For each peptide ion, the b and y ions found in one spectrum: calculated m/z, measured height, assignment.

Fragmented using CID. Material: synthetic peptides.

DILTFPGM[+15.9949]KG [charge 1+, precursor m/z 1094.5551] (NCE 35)
BEGIN PEAKS
351.170 / 2 y3
408.191 / 2 y4
443.250 / 2 b4
505.244 / 100 y5
590.318 / 2 b5
652.312 / 27 y6
744.393 / 3 b7
753.360 / 24 y7
866.444 / 15 y8
891.428 / 6 b8
979.528 / 22 y9
1019.523 / 8 b9
END PEAKS

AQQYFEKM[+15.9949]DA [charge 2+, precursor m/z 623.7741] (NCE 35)
BEGIN PEAKS
200.103 / 11 b2
205.082 / 4 y2
328.162 / 13 b3
352.117 / 9 y3
448.219 / 3 b7²⁺
460.197 / 4 y7²⁺
480.212 / 36 y4
491.225 / 17 b4
521.737 / 17 b8²⁺
524.226 / 22 y8²⁺
579.250 / 100 b9²⁺
588.255 / 20 y9²⁺
609.255 / 32 y5
638.293 / 12 b5
756.323 / 45 y6
767.336 / 26 b6
895.431 / 16 b7
919.387 / 42 y7
1042.466 / 16 b8
1047.445 / 43 y8
END PEAKS

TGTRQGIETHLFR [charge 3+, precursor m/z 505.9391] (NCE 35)
BEGIN PEAKS
159.076 / 2 b2
175.119 / 12 y1
260.124 / 6 b3
286.669 / 42 y4²⁺
301.156 / 2 b6²⁺
322.187 / 38 y2
337.193 / 74 y5²⁺
357.698 / 10 b7²⁺
401.714 / 10 y6²⁺
416.225 / 9 b4
422.220 / 9 b8²⁺
435.271 / 100 y3
458.256 / 10 y7²⁺
472.743 / 25 b9²⁺
486.767 / 14 y8²⁺
541.273 / 44 b10²⁺
544.284 / 6 b5
550.796 / 2 y9²⁺
572.330 / 67 y4
597.815 / 23 b11²⁺
601.305 / 17 b6
628.847 / 21 y10²⁺
671.349 / 10 b12²⁺
673.378 / 51 y5
679.370 / 28 y11²⁺
707.881 / 27 y12²⁺
714.389 / 30 b7
802.421 / 36 y6
843.432 / 52 b8
944.480 / 21 b9
END PEAKS

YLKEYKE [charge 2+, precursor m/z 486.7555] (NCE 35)
BEGIN PEAKS
148.060 / 7 y1
276.155 / 5 y2
277.155 / 27 b2
348.682 / 24 y5²⁺
405.250 / 17 b3
413.229 / 37 b6²⁺
439.219 / 34 y3
534.292 / 32 b4
568.261 / 20 y4
696.356 / 100 y5
697.356 / 51 b5
809.440 / 9 y6
825.451 / 26 b6
END PEAKS

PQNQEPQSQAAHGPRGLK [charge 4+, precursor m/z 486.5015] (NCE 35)
BEGIN PEAKS
226.119 / 14 b2
285.690 / 2 y5²⁺
314.200 / 2 y6²⁺
340.162 / 7 b3
345.533 / 1 y10³⁺
374.544 / 8 y11³⁺
382.730 / 2 y7²⁺
418.248 / 7 y8²⁺
449.581 / 100 y13³⁺
453.767 / 20 y9²⁺
468.220 / 22 b4
473.319 / 17 y4
517.796 / 16 y10²⁺
535.281 / 1 y15³⁺
561.312 / 53 y11²⁺
561.936 / 41 b16³⁺
570.372 / 1 y5
573.296 / 8 y16³⁺
597.263 / 43 b5
599.631 / 4 b17³⁺
615.982 / 3 y17³⁺
625.342 / 11 y12²⁺
627.394 / 2 y6
673.868 / 75 y13²⁺
694.315 / 1 b6
738.389 / 2 y14²⁺
822.374 / 2 b7
END PEAKS